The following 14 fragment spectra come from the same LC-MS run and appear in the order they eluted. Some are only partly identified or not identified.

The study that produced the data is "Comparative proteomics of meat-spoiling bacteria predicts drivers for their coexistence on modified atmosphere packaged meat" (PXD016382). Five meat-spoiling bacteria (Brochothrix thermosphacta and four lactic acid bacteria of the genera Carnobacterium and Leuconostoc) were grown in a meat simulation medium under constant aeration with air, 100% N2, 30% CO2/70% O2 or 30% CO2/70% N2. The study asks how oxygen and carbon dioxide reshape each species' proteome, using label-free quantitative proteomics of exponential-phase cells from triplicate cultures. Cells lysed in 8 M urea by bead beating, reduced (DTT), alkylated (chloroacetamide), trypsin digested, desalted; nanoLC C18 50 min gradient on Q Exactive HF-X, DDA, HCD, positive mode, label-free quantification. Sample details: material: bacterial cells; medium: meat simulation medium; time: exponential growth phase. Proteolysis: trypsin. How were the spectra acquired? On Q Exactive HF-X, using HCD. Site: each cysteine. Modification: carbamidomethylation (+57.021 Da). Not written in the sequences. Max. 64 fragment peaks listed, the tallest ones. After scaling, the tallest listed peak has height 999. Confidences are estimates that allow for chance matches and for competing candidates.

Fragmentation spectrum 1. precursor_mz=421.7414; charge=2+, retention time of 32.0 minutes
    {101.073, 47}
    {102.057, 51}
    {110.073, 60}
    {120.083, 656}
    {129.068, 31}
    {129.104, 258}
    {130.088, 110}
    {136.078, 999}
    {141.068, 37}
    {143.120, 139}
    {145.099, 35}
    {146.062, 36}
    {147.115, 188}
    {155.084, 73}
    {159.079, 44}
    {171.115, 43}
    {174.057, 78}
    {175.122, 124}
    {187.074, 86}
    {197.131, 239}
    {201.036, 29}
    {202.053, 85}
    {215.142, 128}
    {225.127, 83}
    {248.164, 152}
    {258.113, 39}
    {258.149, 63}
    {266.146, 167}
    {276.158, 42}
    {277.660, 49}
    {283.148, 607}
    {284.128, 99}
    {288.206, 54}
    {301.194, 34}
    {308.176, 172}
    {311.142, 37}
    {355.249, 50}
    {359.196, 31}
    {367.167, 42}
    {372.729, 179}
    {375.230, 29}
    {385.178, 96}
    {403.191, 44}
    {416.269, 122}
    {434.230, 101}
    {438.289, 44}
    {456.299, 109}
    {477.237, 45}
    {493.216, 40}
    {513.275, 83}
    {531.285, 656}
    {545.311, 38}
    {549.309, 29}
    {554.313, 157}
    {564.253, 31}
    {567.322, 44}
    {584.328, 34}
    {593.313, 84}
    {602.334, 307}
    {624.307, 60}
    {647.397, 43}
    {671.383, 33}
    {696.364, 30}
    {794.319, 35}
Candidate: [-18.0106]-ELDKVEK, doubtful, 30%
Neutral mass: 841.468 Da
Annotation:
- 102.06: imm. E
- 129.10: y1-H2O
- 130.09: y1-NH3
- 147.12: y1
- 197.13: a2
- 225.13: b2
- 258.15: y2-H2O
- 276.16: y2
- 375.23: y3
- 549.31: b5-H2O
- 567.32: b5
- 696.36: b6

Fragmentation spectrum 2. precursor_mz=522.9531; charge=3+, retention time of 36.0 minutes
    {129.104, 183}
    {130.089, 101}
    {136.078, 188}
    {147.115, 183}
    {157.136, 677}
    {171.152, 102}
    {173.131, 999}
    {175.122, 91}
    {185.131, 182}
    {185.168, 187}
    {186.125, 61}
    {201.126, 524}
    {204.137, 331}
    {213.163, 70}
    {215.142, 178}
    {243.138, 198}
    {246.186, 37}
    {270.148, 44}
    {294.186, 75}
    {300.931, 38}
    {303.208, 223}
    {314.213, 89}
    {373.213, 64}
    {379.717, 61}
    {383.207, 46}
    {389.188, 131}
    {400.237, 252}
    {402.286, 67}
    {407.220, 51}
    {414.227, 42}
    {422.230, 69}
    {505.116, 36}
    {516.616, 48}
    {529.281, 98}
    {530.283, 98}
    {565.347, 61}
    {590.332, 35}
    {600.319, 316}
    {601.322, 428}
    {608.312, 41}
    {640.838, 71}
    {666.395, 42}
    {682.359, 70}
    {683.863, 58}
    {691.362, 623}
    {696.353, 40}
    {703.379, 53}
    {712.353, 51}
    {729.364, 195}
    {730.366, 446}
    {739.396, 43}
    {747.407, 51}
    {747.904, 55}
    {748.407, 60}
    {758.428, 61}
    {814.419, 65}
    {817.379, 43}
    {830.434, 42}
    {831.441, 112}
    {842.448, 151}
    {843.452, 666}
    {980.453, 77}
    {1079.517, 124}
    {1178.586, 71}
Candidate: ALTEREEATYVVGK picked at isotope +1, confident, 99%
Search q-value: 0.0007; Neutral mass: 1565.837 Da (M+1 peak)
Annotation:
- 129.10: y1-H2O
- 130.09: y1-NH3
- 136.08: imm. Y
- 147.12: y1
- 157.14: a2
- 185.13: b2
- 186.13: y2-H2O
- 204.14: y2
- 303.21: y3
- 516.62: prec-H2O+++
- 565.35: y5
- 640.84: y11++
- 666.40: y6
- 682.36: b6-H2O
- 691.36: y12++
- 739.40: y13-NH3++
- 747.90: y13++
- 748.41: y13++ M+1

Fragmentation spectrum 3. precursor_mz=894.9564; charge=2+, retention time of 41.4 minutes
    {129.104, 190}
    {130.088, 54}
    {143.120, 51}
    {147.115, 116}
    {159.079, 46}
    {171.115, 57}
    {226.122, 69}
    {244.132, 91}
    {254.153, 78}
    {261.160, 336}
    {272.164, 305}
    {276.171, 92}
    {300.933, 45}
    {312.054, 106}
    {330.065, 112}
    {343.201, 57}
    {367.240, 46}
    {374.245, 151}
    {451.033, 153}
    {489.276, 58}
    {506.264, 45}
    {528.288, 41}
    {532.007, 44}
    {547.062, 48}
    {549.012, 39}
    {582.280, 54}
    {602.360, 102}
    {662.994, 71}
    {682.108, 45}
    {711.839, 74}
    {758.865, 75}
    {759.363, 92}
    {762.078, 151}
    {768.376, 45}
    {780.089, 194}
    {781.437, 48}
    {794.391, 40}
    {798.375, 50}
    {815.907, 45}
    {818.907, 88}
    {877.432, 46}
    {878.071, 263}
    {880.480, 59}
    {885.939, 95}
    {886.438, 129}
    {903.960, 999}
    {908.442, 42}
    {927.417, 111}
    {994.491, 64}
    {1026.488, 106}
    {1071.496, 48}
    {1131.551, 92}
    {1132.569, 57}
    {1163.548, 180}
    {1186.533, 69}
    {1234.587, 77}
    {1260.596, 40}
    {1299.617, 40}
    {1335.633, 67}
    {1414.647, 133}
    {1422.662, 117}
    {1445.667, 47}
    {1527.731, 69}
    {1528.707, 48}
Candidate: GIT[-18.0106]ISTAHVEYETETR, tentative, 55% or GITIS[-18.0106]TAHVEYETETR, doubtful, 10%
Localization is not certain.
Neutral mass: 1787.898 Da
Annotation (best match):
- 143.12: a2
- 171.12: b2
- 254.15: b3
- 276.17: y2
- 367.24: b4
- 506.26: y4
- 582.28: y9++
- 711.84: y12++
- 768.38: y13++
- 798.38: y6
- 886.44: prec-NH3++
- 927.42: y7
- 1026.49: y8
- 1163.55: y9
- 1234.59: y10
- 1335.63: y11
- 1422.66: y12

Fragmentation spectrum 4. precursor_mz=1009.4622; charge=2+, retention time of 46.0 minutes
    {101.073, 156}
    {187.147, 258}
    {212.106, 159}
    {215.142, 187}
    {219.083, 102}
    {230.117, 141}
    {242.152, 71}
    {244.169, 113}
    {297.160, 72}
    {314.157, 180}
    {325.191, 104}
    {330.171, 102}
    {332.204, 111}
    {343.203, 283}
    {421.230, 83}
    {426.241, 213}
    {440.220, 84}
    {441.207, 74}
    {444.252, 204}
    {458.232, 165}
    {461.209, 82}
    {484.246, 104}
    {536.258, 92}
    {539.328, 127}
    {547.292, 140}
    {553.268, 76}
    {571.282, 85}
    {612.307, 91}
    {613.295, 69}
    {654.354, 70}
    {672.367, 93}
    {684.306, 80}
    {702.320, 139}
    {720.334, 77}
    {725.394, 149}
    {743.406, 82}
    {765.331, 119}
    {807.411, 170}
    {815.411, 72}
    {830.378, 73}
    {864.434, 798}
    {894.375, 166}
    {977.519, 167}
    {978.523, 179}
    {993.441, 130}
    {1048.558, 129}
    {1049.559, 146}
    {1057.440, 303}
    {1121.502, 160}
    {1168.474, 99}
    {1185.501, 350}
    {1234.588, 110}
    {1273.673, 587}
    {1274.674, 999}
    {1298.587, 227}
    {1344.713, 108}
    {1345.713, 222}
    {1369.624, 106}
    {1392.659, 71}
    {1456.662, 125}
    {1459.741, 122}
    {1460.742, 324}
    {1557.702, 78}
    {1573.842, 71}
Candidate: MSIETSAIQYENDDVM[+15.9949]R, confident, 99%
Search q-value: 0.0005; Neutral mass: 2016.910 Da
Annotation:
- 101.07: imm. Q
- 219.08: b2
- 314.16: b3-H2O
- 330.17: internal-SIE
- 421.23: y3
- 461.21: b4
- 536.26: y4
- 702.32: b7-H2O
- 720.33: b7
- 765.33: y6
- 815.41: b8-H2O
- 830.38: y7-CH4SO
- 894.38: y7
- 993.44: y8-CH4SO
- 1057.44: y8
- 1121.50: y9-CH4SO
- 1168.47: y9-NH3
- 1185.50: y9
- 1234.59: y10-CH4SO
- 1298.59: y10
- 1369.62: y11
- 1392.66: y12-CH4SO
- 1456.66: y12
- 1557.70: y13

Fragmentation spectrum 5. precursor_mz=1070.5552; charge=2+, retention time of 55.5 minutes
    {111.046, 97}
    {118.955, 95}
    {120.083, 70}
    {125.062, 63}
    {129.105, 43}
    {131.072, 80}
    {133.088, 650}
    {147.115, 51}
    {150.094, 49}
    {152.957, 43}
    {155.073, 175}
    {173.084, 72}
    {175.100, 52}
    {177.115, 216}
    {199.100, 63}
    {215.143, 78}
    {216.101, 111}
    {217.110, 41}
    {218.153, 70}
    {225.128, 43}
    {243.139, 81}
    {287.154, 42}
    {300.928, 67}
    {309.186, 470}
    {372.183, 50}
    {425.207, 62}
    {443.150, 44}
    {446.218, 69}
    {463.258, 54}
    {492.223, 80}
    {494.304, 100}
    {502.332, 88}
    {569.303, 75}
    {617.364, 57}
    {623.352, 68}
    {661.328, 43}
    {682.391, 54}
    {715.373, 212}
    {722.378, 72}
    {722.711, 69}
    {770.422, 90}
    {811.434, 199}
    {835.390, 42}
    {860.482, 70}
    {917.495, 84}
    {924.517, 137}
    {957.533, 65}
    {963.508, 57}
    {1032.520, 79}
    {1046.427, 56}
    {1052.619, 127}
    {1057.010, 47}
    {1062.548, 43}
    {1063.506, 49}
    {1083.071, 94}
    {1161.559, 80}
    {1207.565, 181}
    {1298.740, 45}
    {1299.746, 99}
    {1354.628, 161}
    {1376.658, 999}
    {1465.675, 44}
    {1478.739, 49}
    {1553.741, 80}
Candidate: YIKQ[+0.9840]TKTNEDFFEYIAK picked at isotope +1, leaning, 65% or YIKQTKTNEDFFEYIAK picked at isotope +2, doubtful, 20% or YIKQTKTN[+0.9840]EDFFEYIAK picked at isotope +1, doubtful, 5%
A deamidated peptide is hard to tell from a heavier isotope of the unmodified one.
Neutral mass: 2139.096 Da (M+1 peak)
Annotation (best match):
- 120.08: imm. F
- 129.11: y1-H2O
- 147.12: y1
- 218.15: y2
- 494.30: y4
- 623.35: y5
- 770.42: y6
- 917.50: y7
- 1032.52: y8
- 1161.56: y9
- 1376.66: y11

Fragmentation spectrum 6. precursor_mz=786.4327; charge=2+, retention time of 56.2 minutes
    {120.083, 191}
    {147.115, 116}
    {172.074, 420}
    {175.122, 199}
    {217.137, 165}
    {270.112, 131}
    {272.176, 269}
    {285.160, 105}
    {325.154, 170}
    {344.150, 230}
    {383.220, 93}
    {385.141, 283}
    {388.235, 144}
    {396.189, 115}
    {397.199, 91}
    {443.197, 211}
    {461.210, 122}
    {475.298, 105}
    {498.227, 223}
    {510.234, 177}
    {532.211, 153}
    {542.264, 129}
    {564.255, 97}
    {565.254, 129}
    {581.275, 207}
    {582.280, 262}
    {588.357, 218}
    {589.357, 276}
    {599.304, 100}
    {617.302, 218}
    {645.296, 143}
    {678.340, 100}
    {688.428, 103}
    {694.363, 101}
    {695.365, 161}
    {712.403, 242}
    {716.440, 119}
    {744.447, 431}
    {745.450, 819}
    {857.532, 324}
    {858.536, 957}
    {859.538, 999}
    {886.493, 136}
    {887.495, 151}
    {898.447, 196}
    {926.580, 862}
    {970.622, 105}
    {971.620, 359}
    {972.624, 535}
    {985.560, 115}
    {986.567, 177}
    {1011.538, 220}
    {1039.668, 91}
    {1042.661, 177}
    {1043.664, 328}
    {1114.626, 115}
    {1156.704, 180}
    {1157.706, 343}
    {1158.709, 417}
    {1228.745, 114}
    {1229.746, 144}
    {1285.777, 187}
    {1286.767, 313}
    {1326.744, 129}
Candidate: LDDLQVQEIMIPR picked at isotope +2, tentative, 55%
Neutral mass: 1570.851 Da (M+2 peak)
Annotation:
- 175.12: y1
- 272.18: y2
- 344.15: b3
- 886.49: y7
- 887.50: y7 M+1
- 985.56: y8
- 986.57: y8 M+1

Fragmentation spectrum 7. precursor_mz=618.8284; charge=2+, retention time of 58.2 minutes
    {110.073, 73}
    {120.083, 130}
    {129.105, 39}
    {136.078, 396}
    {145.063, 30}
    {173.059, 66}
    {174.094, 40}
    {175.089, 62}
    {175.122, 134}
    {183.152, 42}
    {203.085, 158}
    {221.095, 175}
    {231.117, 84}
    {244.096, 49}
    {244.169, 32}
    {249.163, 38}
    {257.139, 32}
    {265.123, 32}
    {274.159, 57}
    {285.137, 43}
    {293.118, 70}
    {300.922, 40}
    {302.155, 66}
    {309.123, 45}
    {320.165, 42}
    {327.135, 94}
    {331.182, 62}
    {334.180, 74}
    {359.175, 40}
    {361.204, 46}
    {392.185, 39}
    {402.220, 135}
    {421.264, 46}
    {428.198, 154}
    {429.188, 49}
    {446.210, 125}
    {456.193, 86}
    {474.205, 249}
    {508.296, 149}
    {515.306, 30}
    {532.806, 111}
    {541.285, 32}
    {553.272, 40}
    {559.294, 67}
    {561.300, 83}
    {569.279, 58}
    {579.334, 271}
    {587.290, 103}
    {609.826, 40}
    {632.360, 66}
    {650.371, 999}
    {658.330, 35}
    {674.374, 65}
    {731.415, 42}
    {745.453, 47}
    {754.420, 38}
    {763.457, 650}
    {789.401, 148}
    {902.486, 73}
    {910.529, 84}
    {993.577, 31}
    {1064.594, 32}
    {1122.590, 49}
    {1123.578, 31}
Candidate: N[-17.0265]GATFIAASFVR, leaning, 70%
Neutral mass: 1235.642 Da
Annotation:
- 120.08: imm. F
- 175.12: y1
- 302.16: internal-ATF-H2O
- 309.12: b4-H2O
- 320.17: internal-ATF
- 327.14: b4
- 334.18: internal-SFV
- 421.26: y3
- 446.21: a5
- 456.19: b5-H2O
- 474.21: b5
- 508.30: y4
- 532.81: y10-H2O++
- 559.29: a6
- 569.28: b6-H2O
- 579.33: y5
- 587.29: b6
- 609.83: prec-H2O++
- 632.36: y6-H2O
- 650.37: y6
- 658.33: b7
- 745.45: y7-H2O
- 763.46: y7
- 910.53: y8

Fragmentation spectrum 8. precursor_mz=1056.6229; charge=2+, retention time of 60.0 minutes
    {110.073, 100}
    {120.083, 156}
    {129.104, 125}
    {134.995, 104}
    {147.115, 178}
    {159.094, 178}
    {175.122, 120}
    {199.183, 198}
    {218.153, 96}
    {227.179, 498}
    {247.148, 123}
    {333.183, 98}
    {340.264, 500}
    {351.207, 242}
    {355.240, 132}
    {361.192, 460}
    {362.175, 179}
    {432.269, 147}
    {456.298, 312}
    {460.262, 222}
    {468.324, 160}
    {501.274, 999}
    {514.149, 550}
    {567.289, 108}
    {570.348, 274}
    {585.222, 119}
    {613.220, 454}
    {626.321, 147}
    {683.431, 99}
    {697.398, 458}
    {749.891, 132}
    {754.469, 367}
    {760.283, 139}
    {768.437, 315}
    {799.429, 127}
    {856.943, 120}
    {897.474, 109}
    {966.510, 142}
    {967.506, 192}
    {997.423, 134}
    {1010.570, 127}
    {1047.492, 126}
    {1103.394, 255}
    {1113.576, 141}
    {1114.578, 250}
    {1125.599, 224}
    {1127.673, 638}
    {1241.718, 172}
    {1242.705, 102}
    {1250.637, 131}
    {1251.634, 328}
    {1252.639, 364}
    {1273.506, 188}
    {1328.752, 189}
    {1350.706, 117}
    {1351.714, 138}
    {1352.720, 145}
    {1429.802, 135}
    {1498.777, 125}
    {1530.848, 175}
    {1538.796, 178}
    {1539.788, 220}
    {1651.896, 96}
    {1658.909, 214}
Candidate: IILIGATTSNPYIAINPAIR picked at isotope +1, leaning, 65%
Neutral mass: 2111.231 Da (M+1 peak)
Annotation:
- 175.12: y1
- 199.18: a2
- 227.18: b2
- 340.26: b3
- 355.24: internal-LIGA
- 456.30: y4
- 570.35: y5
- 683.43: y6
- 754.47: y7
- 1127.67: y10
- 1241.72: y11
- 1328.75: y12
- 1429.80: y13
- 1530.85: y14
- 1658.91: y16

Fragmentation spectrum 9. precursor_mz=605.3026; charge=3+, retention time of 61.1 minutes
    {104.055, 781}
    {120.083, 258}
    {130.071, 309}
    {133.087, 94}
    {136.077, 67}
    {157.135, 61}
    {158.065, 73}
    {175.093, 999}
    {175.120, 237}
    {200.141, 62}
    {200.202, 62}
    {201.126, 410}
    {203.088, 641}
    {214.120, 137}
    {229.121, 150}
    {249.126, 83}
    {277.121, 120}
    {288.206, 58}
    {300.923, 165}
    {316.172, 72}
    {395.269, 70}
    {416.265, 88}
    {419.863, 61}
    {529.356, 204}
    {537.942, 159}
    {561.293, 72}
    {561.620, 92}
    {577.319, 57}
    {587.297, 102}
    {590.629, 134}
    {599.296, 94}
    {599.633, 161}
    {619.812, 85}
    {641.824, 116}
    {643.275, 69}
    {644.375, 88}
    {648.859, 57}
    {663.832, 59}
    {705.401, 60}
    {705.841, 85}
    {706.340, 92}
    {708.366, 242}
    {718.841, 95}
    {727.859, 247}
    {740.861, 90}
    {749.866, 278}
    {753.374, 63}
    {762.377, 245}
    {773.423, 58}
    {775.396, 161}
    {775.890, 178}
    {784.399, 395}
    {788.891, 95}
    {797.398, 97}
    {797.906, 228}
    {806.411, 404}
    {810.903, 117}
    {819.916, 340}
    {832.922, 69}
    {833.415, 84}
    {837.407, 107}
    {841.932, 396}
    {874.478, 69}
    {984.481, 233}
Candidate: MALGDLTTVTEDLQIR with a calcium ion in place of two protons (+37.947 Da) (unlocalised), fairly confident, 90%
Neutral mass: 1812.886 Da
Annotation:
- 104.06: imm. M
- 175.09: a2
- 175.12: y1
- 201.13: internal-TV
- 203.09: b2
- 229.12: internal-DL
- 288.21: y2
- 316.17: b3
- 416.27: y3
- 529.36: y4
- 537.94: y14+++
- 561.62: y15+++
- 599.30: prec-H2O+++
- 599.63: prec-NH3+++
- 644.38: y5
- 740.86: y13-H2O++
- 749.87: y13++
- 773.42: y6
- 797.40: y14-H2O++
- 797.91: y14-NH3++
- 806.41: y14++
- 832.92: y15-H2O++
- 833.42: y15-NH3++
- 841.93: y15++
- 874.48: y7

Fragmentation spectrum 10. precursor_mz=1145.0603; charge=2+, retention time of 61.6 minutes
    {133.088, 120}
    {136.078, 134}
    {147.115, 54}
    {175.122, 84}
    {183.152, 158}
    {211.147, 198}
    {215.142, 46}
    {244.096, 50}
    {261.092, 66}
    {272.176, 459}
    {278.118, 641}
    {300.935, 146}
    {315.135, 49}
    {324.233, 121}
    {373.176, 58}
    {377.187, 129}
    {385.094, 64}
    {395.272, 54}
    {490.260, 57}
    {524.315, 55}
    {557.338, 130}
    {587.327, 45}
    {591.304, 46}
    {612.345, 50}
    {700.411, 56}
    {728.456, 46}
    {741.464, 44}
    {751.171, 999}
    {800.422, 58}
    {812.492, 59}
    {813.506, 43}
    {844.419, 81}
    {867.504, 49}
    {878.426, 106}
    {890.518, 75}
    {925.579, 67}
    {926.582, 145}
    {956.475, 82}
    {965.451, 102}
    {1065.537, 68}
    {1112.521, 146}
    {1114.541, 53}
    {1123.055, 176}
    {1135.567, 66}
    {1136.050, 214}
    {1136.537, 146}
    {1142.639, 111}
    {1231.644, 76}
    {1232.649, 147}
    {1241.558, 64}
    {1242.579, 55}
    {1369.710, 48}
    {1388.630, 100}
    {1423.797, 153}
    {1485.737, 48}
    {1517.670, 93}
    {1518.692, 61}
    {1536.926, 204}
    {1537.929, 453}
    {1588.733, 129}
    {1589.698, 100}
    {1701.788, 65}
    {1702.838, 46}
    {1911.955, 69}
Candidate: YNVPIIAEFEFSGTETDVEK picked at isotope +1, fairly confident, 90%
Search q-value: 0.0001; Neutral mass: 2288.106 Da (M+1 peak)
Annotation:
- 136.08: imm. Y
- 147.12: y1
- 261.09: b2-NH3
- 278.12: b2
- 324.23: internal-PII
- 377.19: b3
- 395.27: internal-PIIA
- 490.26: y4
- 524.32: internal-PIIAE
- 587.33: b5
- 591.30: y5
- 700.41: b6
- 878.43: y8
- 956.48: y17++
- 965.45: y9
- 1112.52: y10
- 1135.57: prec-H2O++
- 1136.05: prec-NH3++
- 1241.56: y11
- 1388.63: y12
- 1517.67: y13
- 1588.73: y14
- 1701.79: y15
- 1911.96: y17

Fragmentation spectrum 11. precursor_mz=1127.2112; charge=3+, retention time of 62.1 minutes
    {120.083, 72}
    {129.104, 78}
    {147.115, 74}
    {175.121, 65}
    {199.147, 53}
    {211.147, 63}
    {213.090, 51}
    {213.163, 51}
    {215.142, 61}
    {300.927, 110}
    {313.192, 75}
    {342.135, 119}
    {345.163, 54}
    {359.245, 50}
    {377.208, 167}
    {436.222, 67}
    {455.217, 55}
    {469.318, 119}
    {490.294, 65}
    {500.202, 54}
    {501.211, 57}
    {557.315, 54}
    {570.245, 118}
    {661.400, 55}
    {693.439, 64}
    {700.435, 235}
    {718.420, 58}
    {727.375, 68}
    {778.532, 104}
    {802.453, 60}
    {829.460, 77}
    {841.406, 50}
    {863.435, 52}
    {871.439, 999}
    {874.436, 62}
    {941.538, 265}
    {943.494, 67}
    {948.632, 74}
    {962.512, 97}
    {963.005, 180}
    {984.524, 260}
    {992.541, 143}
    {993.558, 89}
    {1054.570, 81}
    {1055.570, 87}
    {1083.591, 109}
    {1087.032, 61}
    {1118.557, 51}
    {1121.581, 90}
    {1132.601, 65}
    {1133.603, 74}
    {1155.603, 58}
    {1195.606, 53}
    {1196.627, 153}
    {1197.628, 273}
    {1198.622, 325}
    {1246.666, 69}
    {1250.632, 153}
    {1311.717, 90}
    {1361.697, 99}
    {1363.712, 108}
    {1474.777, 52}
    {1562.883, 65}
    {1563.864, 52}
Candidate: ELEKEDFSSFSAAESDELLEEYEPLLTEK picked at isotope +2, fairly confident, 90%
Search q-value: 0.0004; Neutral mass: 3378.612 Da (M+2 peak)
Annotation:
- 120.08: imm. F
- 129.10: y1-H2O
- 147.12: y1
- 215.14: a2
- 377.21: y3
- 490.29: y4
- 700.44: y6
- 992.54: y8
- 1121.58: y9
- 1250.63: y10
- 1363.71: y11

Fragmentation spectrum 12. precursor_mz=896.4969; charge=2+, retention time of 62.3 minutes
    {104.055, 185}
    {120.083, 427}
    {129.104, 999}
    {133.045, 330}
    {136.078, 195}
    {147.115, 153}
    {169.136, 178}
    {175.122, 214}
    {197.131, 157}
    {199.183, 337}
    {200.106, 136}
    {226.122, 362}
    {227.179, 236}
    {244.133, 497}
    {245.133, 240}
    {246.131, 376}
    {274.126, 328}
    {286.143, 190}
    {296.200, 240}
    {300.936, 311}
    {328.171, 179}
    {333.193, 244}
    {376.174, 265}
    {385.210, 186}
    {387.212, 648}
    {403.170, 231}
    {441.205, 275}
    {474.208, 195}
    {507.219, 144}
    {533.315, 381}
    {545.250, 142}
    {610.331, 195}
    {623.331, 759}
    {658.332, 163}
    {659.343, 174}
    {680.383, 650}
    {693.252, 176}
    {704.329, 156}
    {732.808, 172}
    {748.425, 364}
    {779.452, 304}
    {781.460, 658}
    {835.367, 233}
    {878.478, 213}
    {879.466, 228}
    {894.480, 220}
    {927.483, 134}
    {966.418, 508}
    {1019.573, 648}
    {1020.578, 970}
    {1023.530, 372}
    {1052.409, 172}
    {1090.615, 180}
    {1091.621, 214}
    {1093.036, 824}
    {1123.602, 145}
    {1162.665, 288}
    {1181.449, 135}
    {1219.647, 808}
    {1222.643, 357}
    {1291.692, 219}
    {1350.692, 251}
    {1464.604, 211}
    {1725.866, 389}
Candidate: DVAVIAVSSGAGLDEIFK picked at isotope +1, doubtful, 35%
Neutral mass: 1790.979 Da (M+1 peak)
Annotation:
- 120.08: imm. F
- 147.12: y1
- 286.14: b3
- 385.21: b4
- 1222.64: y12

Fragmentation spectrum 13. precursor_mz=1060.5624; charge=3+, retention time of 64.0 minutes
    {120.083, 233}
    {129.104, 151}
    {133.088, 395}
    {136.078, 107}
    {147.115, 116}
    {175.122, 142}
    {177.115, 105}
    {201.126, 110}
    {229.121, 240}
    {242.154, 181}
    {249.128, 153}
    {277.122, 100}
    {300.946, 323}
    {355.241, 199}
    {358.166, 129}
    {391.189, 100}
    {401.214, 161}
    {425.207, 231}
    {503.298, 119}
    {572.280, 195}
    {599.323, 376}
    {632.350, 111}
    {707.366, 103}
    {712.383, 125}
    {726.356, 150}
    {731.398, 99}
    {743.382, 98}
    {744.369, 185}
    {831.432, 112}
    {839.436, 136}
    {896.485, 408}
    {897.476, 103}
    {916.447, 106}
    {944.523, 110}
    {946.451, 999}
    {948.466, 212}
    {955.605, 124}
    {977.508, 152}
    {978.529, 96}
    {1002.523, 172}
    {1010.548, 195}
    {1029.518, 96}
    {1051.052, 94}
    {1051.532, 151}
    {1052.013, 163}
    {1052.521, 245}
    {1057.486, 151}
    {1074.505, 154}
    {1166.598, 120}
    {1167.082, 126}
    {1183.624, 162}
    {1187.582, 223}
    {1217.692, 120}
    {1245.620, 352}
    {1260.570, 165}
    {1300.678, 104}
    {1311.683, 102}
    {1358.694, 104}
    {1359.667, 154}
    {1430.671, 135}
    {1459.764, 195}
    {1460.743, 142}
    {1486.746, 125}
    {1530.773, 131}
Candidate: FTSIDTIAISETPTTLGEILQPEETVDEK picked at isotope +2, fairly confident, 90%
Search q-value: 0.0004; Neutral mass: 3178.665 Da (M+2 peak)
Annotation:
- 120.08: imm. F
- 129.10: y1-H2O
- 147.12: y1
- 249.13: b2
- 355.24: internal-ILQ
- 391.19: y3
- 425.21: y7++
- 831.43: b8-H2O
- 944.52: b9-H2O
- 946.45: y8
- 1057.49: y9-NH3
- 1074.51: y9
- 1187.58: y10
- 1300.68: y11
- 1358.69: b13-H2O
- 1459.76: b14-H2O
- 1486.75: y13

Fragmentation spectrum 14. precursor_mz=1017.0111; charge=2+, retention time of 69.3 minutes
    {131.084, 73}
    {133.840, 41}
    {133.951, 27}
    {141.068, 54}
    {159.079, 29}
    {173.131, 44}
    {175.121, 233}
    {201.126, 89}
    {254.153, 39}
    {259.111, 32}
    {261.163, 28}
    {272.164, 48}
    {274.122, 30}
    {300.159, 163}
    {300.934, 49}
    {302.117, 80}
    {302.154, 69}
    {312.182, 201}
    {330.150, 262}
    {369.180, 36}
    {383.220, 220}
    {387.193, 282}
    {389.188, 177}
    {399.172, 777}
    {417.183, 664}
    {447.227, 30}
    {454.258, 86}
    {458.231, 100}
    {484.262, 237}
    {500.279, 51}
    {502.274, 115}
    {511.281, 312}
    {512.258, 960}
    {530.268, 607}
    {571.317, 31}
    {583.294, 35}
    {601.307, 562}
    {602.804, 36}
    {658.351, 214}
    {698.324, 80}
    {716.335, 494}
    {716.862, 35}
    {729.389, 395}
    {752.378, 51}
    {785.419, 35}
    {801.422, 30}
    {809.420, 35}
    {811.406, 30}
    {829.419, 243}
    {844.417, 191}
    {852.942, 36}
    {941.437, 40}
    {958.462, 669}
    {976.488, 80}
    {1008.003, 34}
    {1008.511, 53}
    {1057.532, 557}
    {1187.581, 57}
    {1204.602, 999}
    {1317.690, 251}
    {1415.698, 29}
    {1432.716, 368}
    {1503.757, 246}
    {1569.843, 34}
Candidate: [-18.0106]-EFASLADIFVNDAFGAAHR, leaning, 75%
Neutral mass: 2032.008 Da
Annotation:
- 131.08: internal-AS-CO
- 141.07: internal-AS-H2O
- 159.08: internal-AS
- 173.13: internal-SL-CO
- 175.12: y1
- 201.13: internal-SL
- 254.15: internal-ASL-H2O
- 259.11: b2
- 261.16: internal-IF
- 272.16: internal-ASL
- 300.16: internal-LAD
- 302.15: a3
- 312.18: y2
- 330.15: b3
- 383.22: y3
- 387.19: internal-SLAD
- 389.19: a4
- 399.17: b4-H2O
- 417.18: b4
- 447.23: internal-ADIF
- 454.26: y4
- 502.27: a5
- 511.28: y5
- 512.26: b5-H2O
- 530.27: b5
- 583.29: b6-H2O
- 601.31: b6
- 602.80: y11++
- 658.35: y6
- 698.32: b7-H2O
- 716.34: b7
- 716.86: y13++
- 729.39: y7
- 752.38: y14++
- 801.42: a8
- 811.41: b8-H2O
- 829.42: b8
- 844.42: y8
- 941.44: y9-NH3
- 958.46: y9
- 976.49: b9
- 1008.00: prec-H2O++
- 1008.51: prec-H2O++ M+1
- 1057.53: y10
- 1187.58: y11-NH3
- 1204.60: y11
- 1317.69: y12
- 1415.70: y13-NH3
- 1432.72: y13
- 1503.76: y14